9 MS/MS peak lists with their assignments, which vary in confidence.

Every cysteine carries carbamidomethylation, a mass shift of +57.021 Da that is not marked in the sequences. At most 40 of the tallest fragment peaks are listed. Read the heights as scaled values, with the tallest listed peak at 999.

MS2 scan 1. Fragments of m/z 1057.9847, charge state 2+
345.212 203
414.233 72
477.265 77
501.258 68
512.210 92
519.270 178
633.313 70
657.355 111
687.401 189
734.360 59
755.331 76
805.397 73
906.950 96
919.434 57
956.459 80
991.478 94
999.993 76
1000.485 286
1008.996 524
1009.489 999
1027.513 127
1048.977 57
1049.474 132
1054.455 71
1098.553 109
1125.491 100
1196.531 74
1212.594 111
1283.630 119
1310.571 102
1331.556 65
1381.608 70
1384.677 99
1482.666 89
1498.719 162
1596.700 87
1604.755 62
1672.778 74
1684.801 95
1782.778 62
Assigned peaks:
y3 +PTK: 345.212
y4 +S(ph): 512.210
y7 +GSV: 755.331
y10 +NNA: 1054.455
y11 +A: 1125.491
y12 +A: 1196.531
y13 +N: 1310.571
y14 +A: 1381.608
y15 +T: 1482.666
y16 +N: 1596.700
y17 +W: 1782.778
b4: 519.270
b5 +N: 633.313
b6 +T: 734.360
b7 +A: 805.397
b8 +N: 919.434
y4-H3PO4: 414.233
y7-H3PO4: 657.355
y11-H3PO4: 1027.513
y12-H3PO4: 1098.553
y13-H3PO4: 1212.594
y14-H3PO4: 1283.630
y15-H3PO4: 1384.677
y16-H3PO4: 1498.719
y17-H3PO4: 1684.801
y18-H3PO4++: 906.950
b4-H2O: 501.258
b17-H3PO4: 1672.778
precursor-H3PO4++: 1008.996
precursor-H2O++: 1048.977
precursor-NH3++: 1049.474
precursor-H3PO4++ iso1: 1009.489
Call: GFKWNTANAANNAGSVS(ph)PTK [confident, 98%]

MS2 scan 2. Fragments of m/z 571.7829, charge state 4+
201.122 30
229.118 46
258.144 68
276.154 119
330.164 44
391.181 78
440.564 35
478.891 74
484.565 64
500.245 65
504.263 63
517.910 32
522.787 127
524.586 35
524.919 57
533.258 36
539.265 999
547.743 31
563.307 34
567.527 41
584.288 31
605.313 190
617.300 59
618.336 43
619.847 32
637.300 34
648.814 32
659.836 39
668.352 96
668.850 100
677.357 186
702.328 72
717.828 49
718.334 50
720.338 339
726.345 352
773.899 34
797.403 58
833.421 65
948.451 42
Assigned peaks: nothing assigned
Call: unknown

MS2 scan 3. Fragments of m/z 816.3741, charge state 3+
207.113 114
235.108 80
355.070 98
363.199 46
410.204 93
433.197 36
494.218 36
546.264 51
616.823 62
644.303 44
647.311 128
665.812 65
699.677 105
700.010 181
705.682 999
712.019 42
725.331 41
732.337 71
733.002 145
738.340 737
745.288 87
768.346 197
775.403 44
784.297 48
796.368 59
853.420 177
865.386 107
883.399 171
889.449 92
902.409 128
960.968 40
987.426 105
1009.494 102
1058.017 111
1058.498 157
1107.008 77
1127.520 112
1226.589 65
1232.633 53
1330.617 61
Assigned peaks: nothing assigned
Call: no peptide assigned

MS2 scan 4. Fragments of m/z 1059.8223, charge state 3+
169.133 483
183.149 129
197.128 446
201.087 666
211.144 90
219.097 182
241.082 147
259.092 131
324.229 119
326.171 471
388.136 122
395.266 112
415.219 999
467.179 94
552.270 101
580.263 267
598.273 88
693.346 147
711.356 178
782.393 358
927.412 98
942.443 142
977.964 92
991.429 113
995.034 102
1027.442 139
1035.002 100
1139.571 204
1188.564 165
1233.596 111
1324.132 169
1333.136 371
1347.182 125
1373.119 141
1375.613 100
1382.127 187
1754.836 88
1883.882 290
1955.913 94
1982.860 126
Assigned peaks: nothing assigned
Call: unassigned

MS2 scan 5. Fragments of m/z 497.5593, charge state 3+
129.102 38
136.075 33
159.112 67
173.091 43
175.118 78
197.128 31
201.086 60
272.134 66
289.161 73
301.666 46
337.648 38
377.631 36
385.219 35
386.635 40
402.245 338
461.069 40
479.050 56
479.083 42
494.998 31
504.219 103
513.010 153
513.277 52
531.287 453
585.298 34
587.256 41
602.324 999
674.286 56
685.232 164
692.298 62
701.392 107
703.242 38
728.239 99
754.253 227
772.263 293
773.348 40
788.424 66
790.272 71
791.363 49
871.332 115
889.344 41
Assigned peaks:
y1 +R: 175.118
y2 +N: 289.161
y3 +L: 402.245
y4 +E: 531.287
y5 +A: 602.324
y5++: 301.666
y6 +V: 701.392
y7 +S: 788.424
b2 +DR: 272.134
b5 +S(ph)YT: 703.242
b6 +S: 790.272
b7 +V: 889.344
y3-NH3: 385.219
y4-H2O: 513.277
y5-NH3: 585.298
b4-H3PO4: 504.219
b5-H2O: 685.232
b6-H3PO4: 692.298
b6-H2O: 772.263
b6-H2O++: 386.635
b7-H3PO4: 791.363
b7-H2O: 871.332
int. AE-CO: 173.091
int. AE: 201.086
Y immonium: 136.075
Call: DRS(ph)YTSVAELNR [confident, 99%]

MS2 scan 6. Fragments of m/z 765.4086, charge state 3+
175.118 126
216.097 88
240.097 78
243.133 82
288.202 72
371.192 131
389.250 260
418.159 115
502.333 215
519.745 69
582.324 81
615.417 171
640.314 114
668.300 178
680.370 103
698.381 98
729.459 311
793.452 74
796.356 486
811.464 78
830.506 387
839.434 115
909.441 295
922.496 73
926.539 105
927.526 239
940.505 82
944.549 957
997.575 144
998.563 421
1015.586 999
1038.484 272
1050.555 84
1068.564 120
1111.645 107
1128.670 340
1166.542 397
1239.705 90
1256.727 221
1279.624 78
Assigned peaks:
y1 +R: 175.118
y2 +I: 288.202
y3 +T: 389.250
y4 +L: 502.333
y5 +L: 615.417
y6 +N: 729.459
y7 +T: 830.506
y8 +N: 944.549
y9 +A: 1015.586
y10 +L: 1128.670
y11 +Q: 1256.727
b6: 668.300
b7 +Q: 796.356
b8 +L: 909.441
b9 +E: 1038.484
b9++: 519.745
b10 +Q: 1166.542
b11 +L: 1279.624
b11++: 640.314
y8-H2O: 926.539
y8-NH3: 927.526
y9-H2O: 997.575
y9-NH3: 998.563
y10-NH3: 1111.645
y11-NH3: 1239.705
b7-H3PO4: 698.381
b8-H3PO4: 811.464
b9-H3PO4: 940.505
b10-H3PO4: 1068.564
int. NT: 216.097
int. LE: 243.133
int. QLE: 371.192
Call: KTS(ph)TGLQLEQLANTNLLTIR [possible, 45%]; or KT(ph)STGLQLEQLANTNLLTIR [unlikely, 30%]; or KTST(ph)GLQLEQLANTNLLTIR [unlikely, 25%]
Localization is not certain.

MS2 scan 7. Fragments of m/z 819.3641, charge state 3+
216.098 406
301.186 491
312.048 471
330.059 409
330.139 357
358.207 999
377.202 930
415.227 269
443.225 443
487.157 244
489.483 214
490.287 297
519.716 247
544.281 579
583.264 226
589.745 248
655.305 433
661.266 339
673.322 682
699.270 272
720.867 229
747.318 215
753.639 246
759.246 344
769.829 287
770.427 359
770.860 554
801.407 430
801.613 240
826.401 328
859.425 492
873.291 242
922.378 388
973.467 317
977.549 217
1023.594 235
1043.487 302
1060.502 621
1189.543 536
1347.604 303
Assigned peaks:
y3 +PGK: 301.186
y4 +G: 358.207
y5 +W: 544.281
y6 +E: 673.322
y8 +SV: 859.425
y9 +N: 973.467
y10 +S: 1060.502
y11 +E: 1189.543
y13 +SA: 1347.604
b9++: 519.716
y6-H2O: 655.305
y10-NH3: 1043.487
b8-H3PO4: 826.401
b11-H2O++: 589.745
int. TN: 216.098
int. TNLN: 443.225
Call: NDAS(ph)KTNLNASAESNSVEWGPGK [likely, 70%]; or NDASKT(ph)NLNASAESNSVEWGPGK [unlikely, 30%]
Localization is not certain.

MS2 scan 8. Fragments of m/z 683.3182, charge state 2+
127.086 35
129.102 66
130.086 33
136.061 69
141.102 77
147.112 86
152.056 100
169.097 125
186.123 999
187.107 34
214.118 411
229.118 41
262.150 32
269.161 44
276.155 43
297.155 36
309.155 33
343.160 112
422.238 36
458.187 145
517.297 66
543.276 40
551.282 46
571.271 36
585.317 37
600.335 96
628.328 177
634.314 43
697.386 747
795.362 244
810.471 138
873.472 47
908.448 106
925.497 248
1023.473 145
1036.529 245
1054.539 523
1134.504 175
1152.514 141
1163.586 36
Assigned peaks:
y1 +K: 147.112
y2 +E: 276.155
y4 +QL: 517.297
y6 +PT(ph): 795.362
y7 +L: 908.448
y8 +D: 1023.473
y9 +E: 1152.514
b2 +NV: 214.118
b3 +E: 343.160
b4 +D: 458.187
b5 +L: 571.271
y1-H2O: 129.102
y1-NH3: 130.086
y5-H3PO4: 600.335
y6-H3PO4: 697.386
y7-H3PO4: 810.471
y8-H3PO4: 925.497
y9-H3PO4: 1054.539
y9-H2O: 1134.504
a2: 186.123
a5: 543.276
int. VE: 229.118
Call: NVEDLPT(ph)QLEK [confident, 99%]

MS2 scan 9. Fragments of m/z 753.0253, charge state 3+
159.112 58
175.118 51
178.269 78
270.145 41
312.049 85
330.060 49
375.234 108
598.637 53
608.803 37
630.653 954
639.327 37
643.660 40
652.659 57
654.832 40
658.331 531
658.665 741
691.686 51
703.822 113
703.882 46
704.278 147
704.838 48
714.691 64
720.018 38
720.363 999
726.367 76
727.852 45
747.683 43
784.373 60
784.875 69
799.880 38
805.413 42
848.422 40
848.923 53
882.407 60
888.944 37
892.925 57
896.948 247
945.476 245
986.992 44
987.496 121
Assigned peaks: nothing assigned
Call: unknown

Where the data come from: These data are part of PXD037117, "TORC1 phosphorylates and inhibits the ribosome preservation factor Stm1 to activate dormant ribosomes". The study's record names Saccharomyces cerevisiae and Homo sapiens. MS/MS acquired on Orbitrap Fusion Lumos.